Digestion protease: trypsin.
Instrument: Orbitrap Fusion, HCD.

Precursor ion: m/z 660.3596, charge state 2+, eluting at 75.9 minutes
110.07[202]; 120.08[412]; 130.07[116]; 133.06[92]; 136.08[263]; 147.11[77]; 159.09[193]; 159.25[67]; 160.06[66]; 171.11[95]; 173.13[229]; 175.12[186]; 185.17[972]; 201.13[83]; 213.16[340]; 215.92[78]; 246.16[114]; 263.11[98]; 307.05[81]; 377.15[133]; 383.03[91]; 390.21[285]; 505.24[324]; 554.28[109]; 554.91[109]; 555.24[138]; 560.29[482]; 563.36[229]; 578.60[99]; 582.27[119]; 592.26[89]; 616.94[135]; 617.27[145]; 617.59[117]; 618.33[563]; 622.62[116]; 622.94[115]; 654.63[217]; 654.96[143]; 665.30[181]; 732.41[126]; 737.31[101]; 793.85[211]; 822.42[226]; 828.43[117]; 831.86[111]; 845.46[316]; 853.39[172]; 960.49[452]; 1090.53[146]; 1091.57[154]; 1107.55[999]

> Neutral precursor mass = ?
Neutral mass = 2 × (m/z − 1.00728) = 1318.705 Da.

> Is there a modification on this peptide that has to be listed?
No modification to report.

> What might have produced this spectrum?
VIFDNLLDNTR (0.99)

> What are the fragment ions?
175.12 → y1
390.21 → y3
505.24 → y4
618.33 → y5
845.46 → y7
960.49 → y8
1107.55 → y9
554.28 → y9++
213.16 → b2
828.43 → y7-NH3
1090.53 → y9-NH3
185.17 → a2
263.11 → internal FD
377.15 → internal FDN
120.08 → immonium F

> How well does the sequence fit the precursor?
Referenced to the computed m/z of 660.3513, the error is +12.5 ppm.